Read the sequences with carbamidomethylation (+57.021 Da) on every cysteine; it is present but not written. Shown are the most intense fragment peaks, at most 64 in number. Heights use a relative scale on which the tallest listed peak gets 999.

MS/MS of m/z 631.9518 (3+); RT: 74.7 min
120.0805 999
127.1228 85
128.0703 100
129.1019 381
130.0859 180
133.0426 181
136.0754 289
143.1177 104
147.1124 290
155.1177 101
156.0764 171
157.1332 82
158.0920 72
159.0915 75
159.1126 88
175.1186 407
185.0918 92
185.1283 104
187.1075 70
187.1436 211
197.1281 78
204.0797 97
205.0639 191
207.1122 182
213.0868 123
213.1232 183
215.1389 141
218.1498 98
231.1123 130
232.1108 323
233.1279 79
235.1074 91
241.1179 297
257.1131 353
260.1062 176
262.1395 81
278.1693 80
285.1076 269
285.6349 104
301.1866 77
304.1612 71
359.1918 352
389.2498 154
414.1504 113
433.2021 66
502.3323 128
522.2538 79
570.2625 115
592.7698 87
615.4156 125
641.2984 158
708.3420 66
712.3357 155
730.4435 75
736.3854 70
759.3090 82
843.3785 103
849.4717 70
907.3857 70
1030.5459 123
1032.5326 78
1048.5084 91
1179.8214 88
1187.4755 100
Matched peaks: none made
Proposed peptide: no confident match
Measured neutral mass: 1892.834 Da

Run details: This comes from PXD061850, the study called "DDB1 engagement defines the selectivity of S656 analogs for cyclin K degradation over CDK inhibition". Derived from Homo sapiens. Proteolysis: trypsin. The instrument was Q Exactive HF, and the fragmentation method was HCD.